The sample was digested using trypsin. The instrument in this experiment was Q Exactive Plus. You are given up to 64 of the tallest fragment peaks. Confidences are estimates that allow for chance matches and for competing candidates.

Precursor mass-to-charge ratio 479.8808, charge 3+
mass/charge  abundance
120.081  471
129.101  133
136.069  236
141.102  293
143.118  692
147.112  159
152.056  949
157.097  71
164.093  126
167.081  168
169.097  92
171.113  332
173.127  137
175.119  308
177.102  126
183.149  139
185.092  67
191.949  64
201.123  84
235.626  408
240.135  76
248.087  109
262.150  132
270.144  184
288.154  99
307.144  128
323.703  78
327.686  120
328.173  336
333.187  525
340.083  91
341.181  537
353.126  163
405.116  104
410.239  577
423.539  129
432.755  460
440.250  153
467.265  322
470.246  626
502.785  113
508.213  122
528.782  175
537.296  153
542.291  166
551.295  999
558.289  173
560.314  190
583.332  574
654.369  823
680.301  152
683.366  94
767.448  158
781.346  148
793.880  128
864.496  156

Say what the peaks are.
141.102: a2; 169.097: b2; 175.119: y1; 235.626: y4^2; 262.150: y2; 327.686: y6^2; 333.187: y3; 432.755: y8^2; 467.265: y9-H3PO4^2; 470.246: y4; 502.785: y10-H3PO4^2; 583.332: y5; 654.369: y6; 767.448: y7; 864.496: y8

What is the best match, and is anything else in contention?
APS[+79.9663]AS[+79.9663]PLALHASR
Probability correct: 0.99
Other possibilities: none